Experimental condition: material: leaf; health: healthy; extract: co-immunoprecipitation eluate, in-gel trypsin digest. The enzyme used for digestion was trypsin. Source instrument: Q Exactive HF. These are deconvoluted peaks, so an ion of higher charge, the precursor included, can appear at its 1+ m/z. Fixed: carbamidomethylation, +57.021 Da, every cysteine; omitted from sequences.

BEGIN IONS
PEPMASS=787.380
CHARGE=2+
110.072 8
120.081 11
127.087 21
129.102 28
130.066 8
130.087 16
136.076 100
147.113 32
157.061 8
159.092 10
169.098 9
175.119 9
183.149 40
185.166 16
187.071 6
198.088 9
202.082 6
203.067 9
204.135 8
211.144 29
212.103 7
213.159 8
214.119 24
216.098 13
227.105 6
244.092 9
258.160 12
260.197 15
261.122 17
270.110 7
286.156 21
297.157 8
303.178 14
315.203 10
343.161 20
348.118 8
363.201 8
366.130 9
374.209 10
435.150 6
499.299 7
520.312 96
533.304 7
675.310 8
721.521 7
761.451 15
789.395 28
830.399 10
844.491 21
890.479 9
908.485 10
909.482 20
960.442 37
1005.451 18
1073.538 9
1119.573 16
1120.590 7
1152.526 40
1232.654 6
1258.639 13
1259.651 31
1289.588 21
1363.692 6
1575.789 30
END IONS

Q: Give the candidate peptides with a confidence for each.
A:
1. SDYSNVM(ox)GALPYLK - 0.99

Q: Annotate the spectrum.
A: 129.102 is y1-H2O, 130.087 is y1-NH3, 136.076 is Imm-Y, 147.113 is y1, 203.067 is b2, 260.197 is y2, 348.118 is b3-H2O, 366.130 is b3, 374.209 is internal LPY, 435.150 is b4-H2O, 520.312 is y4, 761.451 is y7, 844.491 is y8-CH4SO, 908.485 is y8